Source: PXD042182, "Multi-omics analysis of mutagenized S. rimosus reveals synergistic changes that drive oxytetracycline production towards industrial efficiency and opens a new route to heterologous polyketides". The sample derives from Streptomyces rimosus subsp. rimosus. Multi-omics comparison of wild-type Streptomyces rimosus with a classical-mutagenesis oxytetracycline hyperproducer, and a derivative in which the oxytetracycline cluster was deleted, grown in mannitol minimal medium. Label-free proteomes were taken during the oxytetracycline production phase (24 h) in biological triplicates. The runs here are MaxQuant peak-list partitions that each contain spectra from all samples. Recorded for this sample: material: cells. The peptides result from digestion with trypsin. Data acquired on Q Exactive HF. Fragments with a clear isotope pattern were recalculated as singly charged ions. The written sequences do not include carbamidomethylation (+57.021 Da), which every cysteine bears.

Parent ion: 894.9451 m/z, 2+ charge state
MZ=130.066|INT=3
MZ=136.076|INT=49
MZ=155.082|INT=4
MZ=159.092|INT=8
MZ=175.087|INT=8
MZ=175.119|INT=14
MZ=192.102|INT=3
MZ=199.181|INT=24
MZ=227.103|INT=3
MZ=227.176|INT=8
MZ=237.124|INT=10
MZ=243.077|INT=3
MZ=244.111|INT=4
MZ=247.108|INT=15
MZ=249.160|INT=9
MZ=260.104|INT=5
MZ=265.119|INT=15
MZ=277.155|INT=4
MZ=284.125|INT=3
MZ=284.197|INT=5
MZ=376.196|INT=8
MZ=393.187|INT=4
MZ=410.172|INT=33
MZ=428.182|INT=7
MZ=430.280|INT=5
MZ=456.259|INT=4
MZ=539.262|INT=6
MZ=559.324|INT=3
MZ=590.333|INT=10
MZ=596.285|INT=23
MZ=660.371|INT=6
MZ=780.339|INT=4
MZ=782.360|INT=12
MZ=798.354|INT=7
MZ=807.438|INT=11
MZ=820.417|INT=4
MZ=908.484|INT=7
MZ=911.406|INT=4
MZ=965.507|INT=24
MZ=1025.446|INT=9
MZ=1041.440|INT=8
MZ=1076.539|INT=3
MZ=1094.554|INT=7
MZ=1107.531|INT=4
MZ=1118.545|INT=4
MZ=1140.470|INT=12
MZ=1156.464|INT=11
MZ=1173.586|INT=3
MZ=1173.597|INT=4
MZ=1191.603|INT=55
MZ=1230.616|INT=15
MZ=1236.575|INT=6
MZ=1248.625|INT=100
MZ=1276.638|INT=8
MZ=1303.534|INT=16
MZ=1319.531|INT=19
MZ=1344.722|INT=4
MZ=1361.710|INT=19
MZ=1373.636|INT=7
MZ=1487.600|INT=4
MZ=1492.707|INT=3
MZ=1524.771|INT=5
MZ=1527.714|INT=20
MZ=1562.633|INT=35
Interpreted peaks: 175.119 [y1 +R], 430.280 [y4 +AAL], 559.324 [y5 +E], 660.371 [y6 +T], 807.438 [y7 +F], 908.484 [y8 +T], 965.507 [y9 +G], 1094.554 [y10 +E], 1191.603 [y11 +P], 1248.625 [y12 +G], 1361.710 [y13 +L], 1524.771 [y14 +Y], 265.119 [b2 +YT], 428.182 [b3 +Y], 1076.539 [y10-H2O], 539.262 [y10-NH3(2+)], 1173.586 [y11-H2O], 1230.616 [y12-H2O], 247.108 [b2-H2O], 410.172 [b3-H2O], 237.124 [a2], 155.082 [int. GP], 227.103 [int. PE], 249.160 [int. YL-CO], 277.155 [int. YL], 284.125 [int. GPE], 136.076 [imm. Y]
Putative IDs: {"YTYLGPEGTFTEAALR": "very strong, 99%"}
PTMs: none | Chemical formula: C82H121N19O26 | Error: +1.5 ppm | Matched intensity: 57% | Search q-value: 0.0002 | Species: Streptomyces rimosus | Measured neutral mass: 1787.876 Da | Order taken from the database: Y1-T2, A13-L15